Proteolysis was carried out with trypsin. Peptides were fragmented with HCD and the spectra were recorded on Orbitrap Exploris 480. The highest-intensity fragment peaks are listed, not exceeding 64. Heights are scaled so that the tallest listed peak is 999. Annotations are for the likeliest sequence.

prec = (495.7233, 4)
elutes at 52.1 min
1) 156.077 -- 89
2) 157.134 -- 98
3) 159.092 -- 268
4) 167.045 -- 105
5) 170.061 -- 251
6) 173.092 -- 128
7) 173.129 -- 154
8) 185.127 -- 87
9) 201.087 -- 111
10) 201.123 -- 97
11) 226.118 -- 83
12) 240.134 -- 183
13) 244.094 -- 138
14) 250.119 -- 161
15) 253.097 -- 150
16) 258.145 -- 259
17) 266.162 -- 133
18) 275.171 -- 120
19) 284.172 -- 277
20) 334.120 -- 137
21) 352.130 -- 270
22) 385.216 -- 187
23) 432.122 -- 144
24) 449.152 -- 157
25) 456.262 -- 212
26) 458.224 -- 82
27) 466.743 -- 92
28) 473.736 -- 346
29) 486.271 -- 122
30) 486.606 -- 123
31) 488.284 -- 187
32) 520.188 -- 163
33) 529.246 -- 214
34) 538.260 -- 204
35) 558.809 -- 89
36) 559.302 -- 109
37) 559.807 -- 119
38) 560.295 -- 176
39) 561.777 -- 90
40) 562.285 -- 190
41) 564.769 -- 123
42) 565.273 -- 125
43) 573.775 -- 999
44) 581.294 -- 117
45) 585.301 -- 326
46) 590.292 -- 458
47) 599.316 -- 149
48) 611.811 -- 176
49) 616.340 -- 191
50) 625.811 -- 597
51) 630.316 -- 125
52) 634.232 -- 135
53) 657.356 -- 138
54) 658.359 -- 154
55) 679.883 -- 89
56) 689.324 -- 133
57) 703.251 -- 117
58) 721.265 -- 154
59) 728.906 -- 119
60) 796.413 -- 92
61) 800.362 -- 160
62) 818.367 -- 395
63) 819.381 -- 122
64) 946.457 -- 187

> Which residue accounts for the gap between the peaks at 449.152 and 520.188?
It works out to 71.036, which fits alanine (A) (residue mass 71.037).

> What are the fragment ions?
159.09: imm. W
266.16: y2-H2O+
284.17: y2+
334.12: b2+
449.15: b3+
458.22: internal-AEKE
473.74: y7++
520.19: b4+
529.25: y8-H2O++
538.26: y8++
564.77: y9-H2O++
565.27: y9-H2O++ isotope
573.78: y9++
630.32: y10++
634.23: b5+
689.32: y5+
703.25: b6-H2O+
721.27: b6+
800.36: y6-H2O+
818.37: y6+
946.46: y7+

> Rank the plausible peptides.
  WM[Oxidation]DANSLAEKEEFEHK | 90%

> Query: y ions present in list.
y2, y5, y6, y7, y8, y9 and y10.